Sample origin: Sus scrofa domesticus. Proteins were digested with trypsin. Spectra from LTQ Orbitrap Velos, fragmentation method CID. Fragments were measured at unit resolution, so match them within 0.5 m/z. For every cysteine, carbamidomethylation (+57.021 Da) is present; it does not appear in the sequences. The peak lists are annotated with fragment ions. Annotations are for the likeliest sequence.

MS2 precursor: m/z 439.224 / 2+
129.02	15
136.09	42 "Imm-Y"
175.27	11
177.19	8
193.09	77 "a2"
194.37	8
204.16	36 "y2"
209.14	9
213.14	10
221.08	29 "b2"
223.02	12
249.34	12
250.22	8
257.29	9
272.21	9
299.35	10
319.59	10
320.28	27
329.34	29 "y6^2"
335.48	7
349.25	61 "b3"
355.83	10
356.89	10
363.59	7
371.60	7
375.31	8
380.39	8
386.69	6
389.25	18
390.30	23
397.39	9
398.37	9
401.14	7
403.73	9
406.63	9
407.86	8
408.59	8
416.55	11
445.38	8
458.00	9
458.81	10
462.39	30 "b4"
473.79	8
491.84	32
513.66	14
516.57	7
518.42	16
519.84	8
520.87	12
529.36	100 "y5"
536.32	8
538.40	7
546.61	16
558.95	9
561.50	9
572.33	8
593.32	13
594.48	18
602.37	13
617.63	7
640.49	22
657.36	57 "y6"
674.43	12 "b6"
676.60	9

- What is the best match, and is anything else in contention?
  {"GYQLPDGK": "confident"}

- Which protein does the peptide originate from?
  Actin related protein T3 (ACTRT3, A0A287BMQ2), residues 259 to 266; it is shared, with other genes numbering 1.

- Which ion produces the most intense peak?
  The peak at m/z 529.36 comes from y5, that is, the last 5 residues (LPDGK), charge 1+.

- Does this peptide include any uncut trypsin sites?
  No missed sites.

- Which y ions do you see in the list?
  y2, y5 and y6.